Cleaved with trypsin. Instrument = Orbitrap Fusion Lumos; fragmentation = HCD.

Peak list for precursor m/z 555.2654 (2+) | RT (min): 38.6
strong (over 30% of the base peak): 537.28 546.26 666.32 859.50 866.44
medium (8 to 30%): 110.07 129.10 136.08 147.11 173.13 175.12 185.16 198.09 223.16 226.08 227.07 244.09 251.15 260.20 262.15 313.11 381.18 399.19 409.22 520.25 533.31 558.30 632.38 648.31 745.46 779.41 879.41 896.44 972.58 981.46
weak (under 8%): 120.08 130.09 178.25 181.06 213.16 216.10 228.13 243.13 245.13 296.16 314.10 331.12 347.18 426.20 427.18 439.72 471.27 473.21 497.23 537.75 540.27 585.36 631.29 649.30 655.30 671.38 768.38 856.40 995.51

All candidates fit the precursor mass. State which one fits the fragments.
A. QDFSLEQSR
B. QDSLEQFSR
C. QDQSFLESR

Best fit: B
Matched b and y ions: 5 for A, 10 for B and 5 for C.

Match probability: 0.99
Labelled peaks: y1 (175.12) | y2 (262.15) | y3 (409.22) | y4 (537.28) | y5 (666.32) | y6 (779.41) | y7 (866.44) | y8 (981.46) | b2 (244.09) | b3 (331.12) | y2-NH3 (245.13) | y4-NH3 (520.25) | y5-H2O (648.31) | y5-NH3 (649.30) | b2-H2O (226.08) | b2-NH3 (227.07) | b3-H2O (313.11) | b3-NH3 (314.10) | b4-H2O (426.20) | b4-NH3 (427.18) | a2 (216.10) | p-H2O++ (546.26) | LE internal (243.13) | immonium F (120.08)
Probably mixed in: IVQIDYTEK (2+, m/z 554.80): y1 (147.11) | b2 (213.16) | y4 (540.27) | y5 (655.30) | y6 (768.38) | y7 (896.44) | y8 (995.51)